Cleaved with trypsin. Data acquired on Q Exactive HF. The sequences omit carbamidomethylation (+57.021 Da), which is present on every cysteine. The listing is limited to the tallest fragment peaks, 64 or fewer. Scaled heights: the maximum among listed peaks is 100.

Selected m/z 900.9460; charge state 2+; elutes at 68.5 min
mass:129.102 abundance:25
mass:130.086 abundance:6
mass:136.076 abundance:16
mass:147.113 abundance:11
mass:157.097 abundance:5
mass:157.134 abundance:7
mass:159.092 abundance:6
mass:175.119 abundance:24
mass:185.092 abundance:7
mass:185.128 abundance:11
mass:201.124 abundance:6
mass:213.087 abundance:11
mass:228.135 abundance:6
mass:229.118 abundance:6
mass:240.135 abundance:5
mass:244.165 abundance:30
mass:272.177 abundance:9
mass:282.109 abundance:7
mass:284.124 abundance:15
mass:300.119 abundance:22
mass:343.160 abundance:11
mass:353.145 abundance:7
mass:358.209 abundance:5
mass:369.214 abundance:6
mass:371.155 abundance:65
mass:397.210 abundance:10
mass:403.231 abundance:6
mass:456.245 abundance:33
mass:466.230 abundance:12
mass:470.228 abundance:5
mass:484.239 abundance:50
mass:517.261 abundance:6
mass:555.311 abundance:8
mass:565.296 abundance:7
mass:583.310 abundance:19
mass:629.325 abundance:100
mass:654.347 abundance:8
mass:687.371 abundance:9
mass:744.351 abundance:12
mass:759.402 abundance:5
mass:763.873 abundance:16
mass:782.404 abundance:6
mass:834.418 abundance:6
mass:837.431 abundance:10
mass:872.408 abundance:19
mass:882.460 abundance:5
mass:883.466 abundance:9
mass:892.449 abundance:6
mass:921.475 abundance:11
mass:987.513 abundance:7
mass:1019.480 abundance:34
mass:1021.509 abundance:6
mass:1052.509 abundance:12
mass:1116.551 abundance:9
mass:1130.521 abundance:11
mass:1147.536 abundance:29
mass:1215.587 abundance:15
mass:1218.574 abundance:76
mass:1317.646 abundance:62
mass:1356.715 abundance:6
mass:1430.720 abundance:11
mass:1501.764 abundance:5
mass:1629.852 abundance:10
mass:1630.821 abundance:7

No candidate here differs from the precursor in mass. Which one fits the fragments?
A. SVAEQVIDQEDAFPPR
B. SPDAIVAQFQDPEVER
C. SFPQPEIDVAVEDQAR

Answer: B
How many b and y ions match? 2 for A, 18 for B and 1 for C.

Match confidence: very high
Fragment assignments:
629.325  y5
1218.574  y10
371.155  b4
1317.646  y11
484.239  b5
1019.480  y8
456.245  a5
1147.536  y9
175.119  y1
300.119  b3
872.408  y7
583.310  b6
284.124  internal-PDA
466.230  b5-H2O
744.351  y6
343.160  a4
213.087  internal-PD
1430.720  y12
185.128  internal-AI
1130.521  y9-NH3
397.210  internal-PDAI
654.347  b7
555.311  a6
565.296  b6-H2O
157.134  internal-AI-CO
282.109  b3-H2O
353.145  b4-H2O
185.092  b2
782.404  b8
229.118  internal-EV
403.231  y3
201.124  internal-EV-CO
1501.764  y13
157.097  a2